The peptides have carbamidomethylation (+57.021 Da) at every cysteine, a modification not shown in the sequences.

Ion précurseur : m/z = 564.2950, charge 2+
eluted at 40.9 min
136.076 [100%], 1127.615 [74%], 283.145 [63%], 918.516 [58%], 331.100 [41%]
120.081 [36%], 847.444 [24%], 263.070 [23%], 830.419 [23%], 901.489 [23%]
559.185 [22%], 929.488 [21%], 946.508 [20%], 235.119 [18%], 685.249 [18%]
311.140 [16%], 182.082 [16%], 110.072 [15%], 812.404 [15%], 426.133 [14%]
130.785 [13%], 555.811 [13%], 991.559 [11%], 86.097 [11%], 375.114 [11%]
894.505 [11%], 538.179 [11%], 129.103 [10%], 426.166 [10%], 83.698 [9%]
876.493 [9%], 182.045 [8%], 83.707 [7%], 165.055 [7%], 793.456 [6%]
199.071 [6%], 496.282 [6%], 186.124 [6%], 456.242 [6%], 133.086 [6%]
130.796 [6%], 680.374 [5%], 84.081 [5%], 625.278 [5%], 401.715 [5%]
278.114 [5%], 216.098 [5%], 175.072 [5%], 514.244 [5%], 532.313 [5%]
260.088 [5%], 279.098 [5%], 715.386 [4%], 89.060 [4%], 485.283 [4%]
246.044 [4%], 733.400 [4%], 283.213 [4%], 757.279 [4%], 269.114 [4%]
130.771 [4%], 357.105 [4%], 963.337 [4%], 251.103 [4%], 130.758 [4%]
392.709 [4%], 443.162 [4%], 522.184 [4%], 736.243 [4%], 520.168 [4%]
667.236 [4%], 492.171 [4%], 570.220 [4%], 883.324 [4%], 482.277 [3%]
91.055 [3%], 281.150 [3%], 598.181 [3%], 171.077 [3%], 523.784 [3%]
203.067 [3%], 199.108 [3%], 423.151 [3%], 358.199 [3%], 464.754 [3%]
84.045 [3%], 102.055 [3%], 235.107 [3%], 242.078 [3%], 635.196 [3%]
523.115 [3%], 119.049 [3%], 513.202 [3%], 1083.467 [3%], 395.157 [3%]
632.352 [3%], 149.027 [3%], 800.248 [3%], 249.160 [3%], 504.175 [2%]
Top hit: RAKEFTNVY [99%]
Mods: none
Calculated monoisotopic mass: 1126.5771 Da
Share of listed intensity explained: 32%
Cleavages seen: 5 of 8
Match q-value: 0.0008
Protein match: Polyadenylate-binding protein 1 (PABPC1, P11940)
Location: 186-194
Residues whose order the peaks leave open: R1-E4
Peak assignments: imm(E-H2O) = 84.045 | imm(K-NH3) = 84.081 | imm(E) = 102.055 | imm(F) = 120.081 | imm(Y) = 136.076 | y1 = 182.082 | y2 = 281.150 | b6-H2O 2+ = 358.199 | b8-H2O 2+ = 464.754 | b4 = 485.283 | b5 = 632.352 | b6-H2O = 715.386 | b6 = 733.400 | b7-NH3 = 830.419 | b7 = 847.444 | a8 = 918.516 | b8-NH3 = 929.488 | b8 = 946.508

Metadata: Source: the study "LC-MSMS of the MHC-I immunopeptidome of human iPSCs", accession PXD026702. The sample was taken from Homo sapiens. Cell pellets lysed in detergent buffer, MHC-I complexes immunoprecipitated with W6/32 beads, acid-eluted, peptides desalted on C18 stage tips; nanoLC C18 (56 or 106 min gradient) on Q Exactive HF, positive mode, top-20 DDA. Sample conditions: strain: Fibro-iPSC; material: cells; treatment: interferon gamma; dose: 40 ng/mL; time: 72 hours; extract: MHC class I immunoprecipitation (W6/32). Data were acquired on peptides that had not been treated with a protease. The instrument used was Q Exactive HF.